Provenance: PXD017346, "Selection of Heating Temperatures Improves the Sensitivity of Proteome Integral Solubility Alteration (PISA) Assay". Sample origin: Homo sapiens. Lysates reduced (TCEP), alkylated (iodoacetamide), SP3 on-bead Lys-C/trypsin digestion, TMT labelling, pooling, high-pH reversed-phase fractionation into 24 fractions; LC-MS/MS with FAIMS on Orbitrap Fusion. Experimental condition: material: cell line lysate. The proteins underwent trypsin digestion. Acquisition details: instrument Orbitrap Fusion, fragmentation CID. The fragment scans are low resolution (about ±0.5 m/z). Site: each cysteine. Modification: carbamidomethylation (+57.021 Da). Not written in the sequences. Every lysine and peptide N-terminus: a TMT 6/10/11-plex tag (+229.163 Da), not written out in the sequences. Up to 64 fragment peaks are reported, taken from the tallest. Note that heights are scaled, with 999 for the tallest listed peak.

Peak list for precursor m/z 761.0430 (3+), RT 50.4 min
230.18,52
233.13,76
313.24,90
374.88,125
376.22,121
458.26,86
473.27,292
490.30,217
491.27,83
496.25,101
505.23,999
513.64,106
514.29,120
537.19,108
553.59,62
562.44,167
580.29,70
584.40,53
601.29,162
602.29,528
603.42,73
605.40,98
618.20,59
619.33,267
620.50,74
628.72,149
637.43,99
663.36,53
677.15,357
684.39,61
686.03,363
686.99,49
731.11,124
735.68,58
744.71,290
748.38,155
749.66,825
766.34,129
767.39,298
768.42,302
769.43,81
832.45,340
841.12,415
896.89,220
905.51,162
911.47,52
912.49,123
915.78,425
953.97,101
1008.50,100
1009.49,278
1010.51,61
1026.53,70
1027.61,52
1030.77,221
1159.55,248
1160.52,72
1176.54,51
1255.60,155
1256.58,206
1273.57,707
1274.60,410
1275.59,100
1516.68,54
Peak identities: none
Candidate: unassigned